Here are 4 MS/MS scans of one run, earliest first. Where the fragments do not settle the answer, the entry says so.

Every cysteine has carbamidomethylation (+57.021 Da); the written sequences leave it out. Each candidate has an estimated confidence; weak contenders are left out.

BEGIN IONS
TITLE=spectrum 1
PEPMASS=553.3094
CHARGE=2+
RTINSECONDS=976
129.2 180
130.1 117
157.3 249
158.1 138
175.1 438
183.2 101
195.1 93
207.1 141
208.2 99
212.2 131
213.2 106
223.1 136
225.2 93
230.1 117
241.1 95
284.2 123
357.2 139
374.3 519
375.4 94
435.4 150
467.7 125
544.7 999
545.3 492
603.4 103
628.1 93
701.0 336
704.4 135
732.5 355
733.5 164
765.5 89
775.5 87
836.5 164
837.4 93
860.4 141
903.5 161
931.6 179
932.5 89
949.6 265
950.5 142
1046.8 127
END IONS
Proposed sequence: RLAVYQ[Deamidated]AGAR (prob. 99%)
Modified residues: deamidation on Q6
Theoretical neutral mass: 1104.6040 Da
Matched intensity: 56%
Bond coverage: 7 of 9
Residues whose order the peaks leave open: V4-Y5, A7-G8
Assignments:
| m/z | ion |
|---|---|
| 129.2 | a1 |
| 175.1 | y1 |
| 357.2 | y4-NH3 |
| 374.3 | y4 |
| 375.4 | y4 isotope |
| 544.7 | precursor-H2O²⁺ |
| 603.4 | b5 |
| 704.4 | a6 |
| 732.5 | b6 |
| 733.5 | b6 isotope |
| 765.5 | y7 |
| 775.5 | a7 |
| 836.5 | y8 |
| 837.4 | y8 isotope |
| 860.4 | b8 |
| 931.6 | b9 |
| 949.6 | y9 |
| 950.5 | y9 isotope |

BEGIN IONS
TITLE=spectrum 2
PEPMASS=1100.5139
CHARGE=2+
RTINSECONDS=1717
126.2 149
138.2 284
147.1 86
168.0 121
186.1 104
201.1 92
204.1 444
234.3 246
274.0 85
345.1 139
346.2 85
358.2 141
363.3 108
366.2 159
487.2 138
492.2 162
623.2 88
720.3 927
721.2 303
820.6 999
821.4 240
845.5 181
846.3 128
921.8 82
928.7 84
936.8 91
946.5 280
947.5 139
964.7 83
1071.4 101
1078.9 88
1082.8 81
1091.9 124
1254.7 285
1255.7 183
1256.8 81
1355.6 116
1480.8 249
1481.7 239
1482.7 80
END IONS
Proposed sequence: SGEATDGARPQALPEPMQ[Deamidated]ESK (prob. 98%)
Modified residues: deamidation on Q18
Theoretical neutral mass: 2199.0114 Da
Matched intensity: 64%
Bond coverage: 11 of 20
Residues whose order the peaks leave open: S1-E3, T5-D6, G7-R9, P10-L13, P14-E15
Assignments:
| m/z | ion |
|---|---|
| 147.1 | y1 |
| 234.3 | y2 |
| 274.0 | b3 |
| 345.1 | b4 |
| 363.3 | y3 |
| 492.2 | y4 |
| 623.2 | y5 |
| 720.3 | y6 |
| 721.2 | y6 isotope |
| 820.6 | y15²⁺ |
| 845.5 | b9 |
| 928.7 | y17²⁺ |
| 946.5 | y8 |
| 947.5 | y8 isotope |
| 1091.9 | precursor-H2O²⁺ |
| 1254.7 | b13 |
| 1255.7 | b13 isotope |
| 1355.6 | y12 |
| 1480.8 | b15 |
| 1481.7 | b15 isotope |

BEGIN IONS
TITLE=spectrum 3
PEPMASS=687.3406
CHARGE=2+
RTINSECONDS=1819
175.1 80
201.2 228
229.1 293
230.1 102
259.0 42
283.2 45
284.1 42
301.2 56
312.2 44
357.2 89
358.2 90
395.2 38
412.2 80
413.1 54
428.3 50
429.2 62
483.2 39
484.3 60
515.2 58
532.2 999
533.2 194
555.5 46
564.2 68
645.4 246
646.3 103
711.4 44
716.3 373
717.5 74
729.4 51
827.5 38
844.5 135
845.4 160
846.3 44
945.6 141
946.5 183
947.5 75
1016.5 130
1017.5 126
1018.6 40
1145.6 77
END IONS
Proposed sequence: VEQ[Deamidated]ATQAIPMER (prob. 65%); or VEQATQ[Deamidated]AIPMER (prob. 30%)
Same sequence; the site is what is uncertain.
Assignments for the first candidate:
| m/z | ion |
|---|---|
| 175.1 | y1 |
| 201.2 | a2 |
| 229.1 | b2 |
| 358.2 | b3 |
| 412.2 | b4-NH3 |
| 429.2 | b4 |
| 515.2 | y4-NH3 |
| 532.2 | y4 |
| 533.2 | y4 isotope |
| 645.4 | y5 |
| 646.3 | y5 isotope |
| 711.4 | b7-H2O |
| 716.3 | y6 |
| 717.5 | y6 isotope |
| 729.4 | b7 |
| 827.5 | y7-NH3 |
| 844.5 | y7 |
| 945.6 | y8 |
| 1016.5 | y9 |
| 1145.6 | y10 |

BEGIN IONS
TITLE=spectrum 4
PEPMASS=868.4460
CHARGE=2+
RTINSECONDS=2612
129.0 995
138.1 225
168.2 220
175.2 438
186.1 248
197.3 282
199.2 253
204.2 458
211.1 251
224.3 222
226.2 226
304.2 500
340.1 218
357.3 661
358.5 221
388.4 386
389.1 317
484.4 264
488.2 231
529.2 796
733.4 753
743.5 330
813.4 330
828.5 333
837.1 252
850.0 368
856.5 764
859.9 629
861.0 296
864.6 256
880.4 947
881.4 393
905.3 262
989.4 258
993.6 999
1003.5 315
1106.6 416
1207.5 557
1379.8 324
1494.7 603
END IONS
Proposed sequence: KIDGDTIIFSNVQ[Deamidated]ER (prob. 90%); or KIDGDTIIFSN[Deamidated]VQER (prob. 5%)
Same sequence; the site is what is uncertain.
Modified residues: deamidation on Q13
Theoretical neutral mass: 1734.8788 Da
Matched intensity: 60%
Bond coverage: 9 of 14
Residues whose order the peaks leave open: K1-I2, G4-D5, S10-Q13
Assignments for the first candidate:
| m/z | ion |
|---|---|
| 175.2 | y1 |
| 224.3 | b2-H2O |
| 304.2 | y2 |
| 340.1 | b3-NH3 |
| 357.3 | b3 |
| 488.2 | y8-H2O²⁺ |
| 529.2 | b5 |
| 733.4 | y6 |
| 743.5 | b7 |
| 856.5 | b8 |
| 859.9 | precursor-H2O²⁺ |
| 880.4 | y7 |
| 881.4 | y7 isotope |
| 993.6 | y8 |
| 1003.5 | b9 |
| 1106.6 | y9 |
| 1207.5 | y10 |
| 1379.8 | y12 |
| 1494.7 | y13 |

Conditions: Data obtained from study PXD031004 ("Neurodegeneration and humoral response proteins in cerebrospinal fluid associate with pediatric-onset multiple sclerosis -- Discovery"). Source species: Homo sapiens. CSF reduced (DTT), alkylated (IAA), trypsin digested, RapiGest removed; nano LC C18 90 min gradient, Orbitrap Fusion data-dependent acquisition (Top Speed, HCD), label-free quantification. Digest: trypsin. MS used: Orbitrap Fusion. Fragment tolerance: 0.5 m/z.